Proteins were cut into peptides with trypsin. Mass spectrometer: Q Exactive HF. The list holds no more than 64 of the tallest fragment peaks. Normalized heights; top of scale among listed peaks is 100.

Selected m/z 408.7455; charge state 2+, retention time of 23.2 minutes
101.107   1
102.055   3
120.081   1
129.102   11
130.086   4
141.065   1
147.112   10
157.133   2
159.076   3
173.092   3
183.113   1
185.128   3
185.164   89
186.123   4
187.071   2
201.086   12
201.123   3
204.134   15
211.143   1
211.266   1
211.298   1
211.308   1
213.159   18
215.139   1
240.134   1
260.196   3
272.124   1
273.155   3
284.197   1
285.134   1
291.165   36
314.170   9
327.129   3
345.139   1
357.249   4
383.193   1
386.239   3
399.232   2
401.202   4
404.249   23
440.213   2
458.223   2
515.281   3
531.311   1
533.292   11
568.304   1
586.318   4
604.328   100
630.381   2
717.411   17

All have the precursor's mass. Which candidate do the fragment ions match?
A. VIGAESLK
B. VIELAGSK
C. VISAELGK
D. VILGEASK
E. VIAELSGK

Answer: E

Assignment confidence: 99%
Annotation: 101.107 imm K | 102.055 imm E | 129.102 y1-H2O | 130.086 y1-NH3 | 147.112 y1 | 157.133 internal IA-CO | 173.092 internal AE-CO | 183.113 internal LS-H2O | 185.128 internal IA | 185.164 a2 | 186.123 y2-H2O | 201.086 internal AE | 201.123 internal LS | 204.134 y2 | 213.159 b2 | 273.155 y3-H2O | 284.197 b3 | 291.165 y3 | 314.170 internal IAE | 386.239 y4-H2O | 401.202 internal AELS | 404.249 y4 | 515.281 y5-H2O | 533.292 y5 | 586.318 y6-H2O | 604.328 y6 | 717.411 y7